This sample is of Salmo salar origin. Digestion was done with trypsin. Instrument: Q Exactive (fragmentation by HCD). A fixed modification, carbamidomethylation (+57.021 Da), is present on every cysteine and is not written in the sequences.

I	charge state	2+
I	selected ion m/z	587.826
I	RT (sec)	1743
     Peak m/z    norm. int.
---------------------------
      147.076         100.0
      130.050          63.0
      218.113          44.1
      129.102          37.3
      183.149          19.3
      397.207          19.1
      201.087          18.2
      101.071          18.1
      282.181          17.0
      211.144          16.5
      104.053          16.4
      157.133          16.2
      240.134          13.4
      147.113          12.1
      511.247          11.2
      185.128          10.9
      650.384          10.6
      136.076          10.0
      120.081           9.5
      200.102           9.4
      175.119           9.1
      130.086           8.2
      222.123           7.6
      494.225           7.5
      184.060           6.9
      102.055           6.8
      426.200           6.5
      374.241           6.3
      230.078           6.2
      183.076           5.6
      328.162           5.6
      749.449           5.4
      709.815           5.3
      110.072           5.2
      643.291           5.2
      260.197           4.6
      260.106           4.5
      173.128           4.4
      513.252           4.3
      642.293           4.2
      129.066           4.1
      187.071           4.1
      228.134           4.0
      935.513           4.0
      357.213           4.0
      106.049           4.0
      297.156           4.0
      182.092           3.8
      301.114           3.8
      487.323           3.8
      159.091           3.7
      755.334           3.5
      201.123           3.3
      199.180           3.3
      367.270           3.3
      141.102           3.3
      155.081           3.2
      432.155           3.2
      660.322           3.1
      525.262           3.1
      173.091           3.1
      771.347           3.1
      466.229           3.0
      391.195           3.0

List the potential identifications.
(-17.03)-QKGEVYINLK, probability 99%

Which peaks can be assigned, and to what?
Q immonium: 101.071
E immonium: 102.055
y_1-H2O: 129.102
y_1-NH3: 130.086
Y immonium: 136.076
y_1: 147.113
b_2-H2O: 222.123
b_2: 240.134
y_2: 260.197
b_3: 297.156
y_3-NH3: 357.213
y_3: 374.241
b_4: 426.200
y_4: 487.323
b_5: 525.262
y_5: 650.384
y_6: 749.449
y_8: 935.513

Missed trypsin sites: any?
1, namely after K2.

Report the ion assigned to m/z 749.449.
Identity of m/z 749.449: y_6 - the last 6 residues (VYINLK), charge 1+.

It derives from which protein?
Complement C3 (LOC106569365, A0A1S3LZ12), residues 943 to 952.